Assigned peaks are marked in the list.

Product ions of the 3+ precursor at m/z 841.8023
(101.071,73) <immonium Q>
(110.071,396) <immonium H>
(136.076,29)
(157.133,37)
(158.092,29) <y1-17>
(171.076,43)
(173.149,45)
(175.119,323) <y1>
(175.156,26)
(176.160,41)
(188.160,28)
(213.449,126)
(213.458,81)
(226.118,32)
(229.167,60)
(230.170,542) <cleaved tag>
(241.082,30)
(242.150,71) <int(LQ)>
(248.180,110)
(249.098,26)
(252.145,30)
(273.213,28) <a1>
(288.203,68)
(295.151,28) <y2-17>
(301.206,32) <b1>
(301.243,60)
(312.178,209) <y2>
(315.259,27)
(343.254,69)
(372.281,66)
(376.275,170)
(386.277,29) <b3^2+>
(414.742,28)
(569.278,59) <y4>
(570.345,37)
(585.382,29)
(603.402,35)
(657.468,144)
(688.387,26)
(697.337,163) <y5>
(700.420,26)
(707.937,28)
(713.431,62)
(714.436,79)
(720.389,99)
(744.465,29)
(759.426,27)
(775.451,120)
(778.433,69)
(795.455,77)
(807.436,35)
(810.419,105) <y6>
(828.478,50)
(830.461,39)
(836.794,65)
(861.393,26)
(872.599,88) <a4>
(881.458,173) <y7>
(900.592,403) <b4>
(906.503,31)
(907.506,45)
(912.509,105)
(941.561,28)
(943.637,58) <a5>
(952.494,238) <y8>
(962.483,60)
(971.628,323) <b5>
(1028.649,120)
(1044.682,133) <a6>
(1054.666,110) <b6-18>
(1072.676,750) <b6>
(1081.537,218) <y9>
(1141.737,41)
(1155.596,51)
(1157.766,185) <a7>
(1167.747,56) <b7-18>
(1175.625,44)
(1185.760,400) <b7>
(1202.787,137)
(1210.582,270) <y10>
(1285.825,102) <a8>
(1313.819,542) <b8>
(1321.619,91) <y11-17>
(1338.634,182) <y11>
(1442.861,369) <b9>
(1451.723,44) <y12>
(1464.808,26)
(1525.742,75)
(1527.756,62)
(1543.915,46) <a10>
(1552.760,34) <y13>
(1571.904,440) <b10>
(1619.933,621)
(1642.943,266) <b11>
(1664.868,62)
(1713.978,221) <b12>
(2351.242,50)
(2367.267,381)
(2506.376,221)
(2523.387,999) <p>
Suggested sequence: (tmt)-AK(tmt)LEATLQEEAAIQQEHR
Assignment confidence: firm
Lower-ranked matches: -
Molecular formula: C103[13C]8H185N29[15N]2O35; Bond coverage: 15 of 17; Source protein: Mitochondrial proton/calcium exchanger protein (LETM1, O95202); Residues: 464-481; Taxon: Homo sapiens

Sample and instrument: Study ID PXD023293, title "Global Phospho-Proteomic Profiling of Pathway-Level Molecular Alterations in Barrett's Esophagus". The biological source of the sample is Homo sapiens. Experimental condition: material: esophageal biopsy; multiplexed: Barrett's esophagus, paired adjacent normal and non-Barrett's control biopsies. Proteolysis: trypsin. For these measurements the instrument was Q Exactive HF-X. Fragment m/z values are singly charged equivalents where a charge could be assigned, and as recorded otherwise.